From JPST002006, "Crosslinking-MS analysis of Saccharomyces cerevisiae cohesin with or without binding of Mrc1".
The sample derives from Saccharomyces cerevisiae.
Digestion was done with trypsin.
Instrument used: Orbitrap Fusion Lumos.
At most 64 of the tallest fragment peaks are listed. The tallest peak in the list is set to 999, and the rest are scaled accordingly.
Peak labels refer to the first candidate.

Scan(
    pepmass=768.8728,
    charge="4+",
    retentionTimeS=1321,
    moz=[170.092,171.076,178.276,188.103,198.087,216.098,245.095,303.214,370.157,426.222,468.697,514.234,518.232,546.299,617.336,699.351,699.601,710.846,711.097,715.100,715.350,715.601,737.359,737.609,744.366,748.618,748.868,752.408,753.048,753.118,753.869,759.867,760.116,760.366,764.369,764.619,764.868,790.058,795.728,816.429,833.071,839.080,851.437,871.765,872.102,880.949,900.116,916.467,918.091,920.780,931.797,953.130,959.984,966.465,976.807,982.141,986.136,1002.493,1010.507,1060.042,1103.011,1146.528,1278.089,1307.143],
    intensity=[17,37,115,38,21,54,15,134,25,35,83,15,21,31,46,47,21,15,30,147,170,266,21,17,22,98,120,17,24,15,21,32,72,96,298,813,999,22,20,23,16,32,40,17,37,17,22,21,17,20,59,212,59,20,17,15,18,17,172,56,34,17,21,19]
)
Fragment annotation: 188.103: a2, 198.087: b2-H2O, 216.098: b2, 245.095: int(PM[Oxidation]), 303.214: y2, 426.222: y7²⁺, 468.697: b8-H2O²⁺, 518.232: b9-H2O²⁺, 546.299: y4, 617.336: y5, 715.100: y25⁴⁺, 715.350: y25⁴⁺+i, 715.601: y25⁴⁺+2i, 764.369: p-H2O⁴⁺, 764.619: p-NH3⁴⁺, 764.868: p-NH3⁴⁺+i, 795.728: y21³⁺, 816.429: y14²⁺, 851.437: y7, 871.765: y23³⁺, 872.102: y23³⁺+i, 880.949: y15²⁺, 916.467: y16²⁺, 920.780: y24³⁺, 953.130: y25³⁺, 959.984: y17²⁺, 966.465: y8, 982.141: y26³⁺, 1010.507: y18²⁺, 1060.042: y19²⁺, 1103.011: b20-NH3²⁺, 1146.528: b21-NH3²⁺, 1307.143: y23²⁺
Suggested sequence: QSPM[Oxidation]VEEHVTSAEERPIVADSFAQDKR (confidence 0.98)
Calculated mass: 3071.4618 Da
Error: +0.1 ppm
Matched intensity: 78%
Protein: Chromosome segregation in meiosis protein 3 (CSM3, Q04659)
Species: Saccharomyces cerevisiae
Precursor neutral mass: 3071.462 Da
Residues whose order the peaks leave open: V5-E6, E7-H8, E14-A19, S21-F22, Q24-D25, K26-R27